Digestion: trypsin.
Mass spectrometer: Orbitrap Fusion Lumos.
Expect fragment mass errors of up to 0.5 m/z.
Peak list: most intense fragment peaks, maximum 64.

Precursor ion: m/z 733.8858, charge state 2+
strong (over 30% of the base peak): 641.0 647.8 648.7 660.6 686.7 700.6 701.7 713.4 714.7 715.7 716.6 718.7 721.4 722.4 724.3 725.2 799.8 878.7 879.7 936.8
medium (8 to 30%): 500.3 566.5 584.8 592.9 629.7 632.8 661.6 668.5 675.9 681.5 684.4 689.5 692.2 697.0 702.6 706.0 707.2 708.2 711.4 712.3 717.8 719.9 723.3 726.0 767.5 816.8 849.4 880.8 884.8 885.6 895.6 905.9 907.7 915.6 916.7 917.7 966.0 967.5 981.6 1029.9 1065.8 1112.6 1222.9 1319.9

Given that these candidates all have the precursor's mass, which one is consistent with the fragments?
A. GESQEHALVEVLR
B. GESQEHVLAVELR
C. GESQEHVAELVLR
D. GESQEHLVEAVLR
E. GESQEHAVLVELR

C

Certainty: secure
Matched peaks: 500.3 (y4), 629.7 (y5), 641.0 (y11(2+)), 668.5 (b6), 700.6 (y6), 725.2 (prec-18(2+)), 767.5 (b7), 799.8 (y7), 936.8 (y8), 967.5 (b9), 1065.8 (y9)